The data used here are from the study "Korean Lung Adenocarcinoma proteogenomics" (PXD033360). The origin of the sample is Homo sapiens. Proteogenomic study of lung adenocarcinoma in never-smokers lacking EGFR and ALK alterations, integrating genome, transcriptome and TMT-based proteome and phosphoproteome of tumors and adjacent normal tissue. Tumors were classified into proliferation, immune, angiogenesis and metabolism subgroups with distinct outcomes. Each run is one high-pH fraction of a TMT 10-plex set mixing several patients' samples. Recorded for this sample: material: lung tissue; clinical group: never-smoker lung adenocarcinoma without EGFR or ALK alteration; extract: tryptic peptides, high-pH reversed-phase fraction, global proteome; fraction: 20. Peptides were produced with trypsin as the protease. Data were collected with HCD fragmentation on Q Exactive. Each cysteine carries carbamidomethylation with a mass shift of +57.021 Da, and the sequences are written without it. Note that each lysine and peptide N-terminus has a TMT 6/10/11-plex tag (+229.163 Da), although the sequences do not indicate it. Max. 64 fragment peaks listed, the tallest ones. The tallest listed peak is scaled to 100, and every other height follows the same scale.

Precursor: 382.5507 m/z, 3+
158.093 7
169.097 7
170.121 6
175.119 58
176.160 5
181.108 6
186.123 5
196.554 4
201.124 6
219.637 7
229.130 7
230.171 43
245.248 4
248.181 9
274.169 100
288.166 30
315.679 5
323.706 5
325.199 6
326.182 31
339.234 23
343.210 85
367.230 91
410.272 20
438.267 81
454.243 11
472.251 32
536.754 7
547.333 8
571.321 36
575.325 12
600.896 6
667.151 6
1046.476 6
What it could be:
  HAHVEPAR [0.99]
Elemental formula: C47[13C]4H81N16[15N]O13; Bonds covered: 6 of 7; Precursor neutral mass: 1144.630 Da; Specificity: one end was not made by the enzyme; Order taken from the database: P6-A7
Annotation: 158.093 (y1-NH3), 169.097 (int(PA)), 175.119 (y1), 219.637 (b2++), 229.130 (y2-NH3), 230.171 (whole tag), 288.166 (b3++), 325.199 (y3-H2O), 326.182 (y3-NH3), 339.234 (a1), 343.210 (y3), 367.230 (b1), 410.272 (a2), 438.267 (b2), 454.243 (y4-H2O), 472.251 (y4), 547.333 (a3), 571.321 (y5), 575.325 (b3)